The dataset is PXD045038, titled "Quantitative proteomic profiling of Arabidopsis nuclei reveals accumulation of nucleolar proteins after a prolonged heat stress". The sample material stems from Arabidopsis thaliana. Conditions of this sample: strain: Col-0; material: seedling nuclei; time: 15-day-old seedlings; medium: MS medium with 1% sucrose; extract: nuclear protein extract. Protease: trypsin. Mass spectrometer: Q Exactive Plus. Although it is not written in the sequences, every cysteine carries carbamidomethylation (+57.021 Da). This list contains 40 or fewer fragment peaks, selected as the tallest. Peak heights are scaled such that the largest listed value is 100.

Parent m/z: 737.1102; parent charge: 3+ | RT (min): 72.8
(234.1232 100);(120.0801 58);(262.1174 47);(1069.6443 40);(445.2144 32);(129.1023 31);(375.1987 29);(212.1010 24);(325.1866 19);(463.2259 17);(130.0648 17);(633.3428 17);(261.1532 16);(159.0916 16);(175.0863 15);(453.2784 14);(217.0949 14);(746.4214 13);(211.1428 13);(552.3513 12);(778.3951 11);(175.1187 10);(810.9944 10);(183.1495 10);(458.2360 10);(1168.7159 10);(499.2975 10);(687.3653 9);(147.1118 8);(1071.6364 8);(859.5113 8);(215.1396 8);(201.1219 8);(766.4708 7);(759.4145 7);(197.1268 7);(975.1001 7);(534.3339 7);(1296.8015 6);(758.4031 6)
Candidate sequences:
  NFLTLPNIKVPLILGIW(ox)GGK	90%
Formula: C107H173N25O25 | Monoisotopic mass: 2208.3034 Da | Precursor error: +2.4 ppm | Intensity explained: 77% | Cleavages seen: 12 of 19 | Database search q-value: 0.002 | Precursor neutral mass: 2208.309 Da | Order taken from the database: N1-F2, T4-L5, P6-I8, P11-L12, G15-I16
Peaks accounted for: y(1) (147.1118), y(3) (261.1532), y(4) (463.2259), y(6) (633.3428), y(7) (746.4214), y(8) (859.5113), y(10) (1069.6443), y(11) (1168.7159), y(12) (1296.8015), y(15)^2+ (810.9944), b(2) (262.1174), b(3) (375.1987), b(17)^2+ (975.1001), y(1)-H2O (129.1023), b(4)-H2O (458.2360), a(2) (234.1232), LP-CO internal (183.1495), VP internal (197.1268), LP internal (211.1428), PN internal (212.1010), LT internal (215.1396), LPN internal (325.1866), PNIK internal (453.2784), PNIKV internal (552.3513), imm(F) (120.0801), imm(W) (159.0916)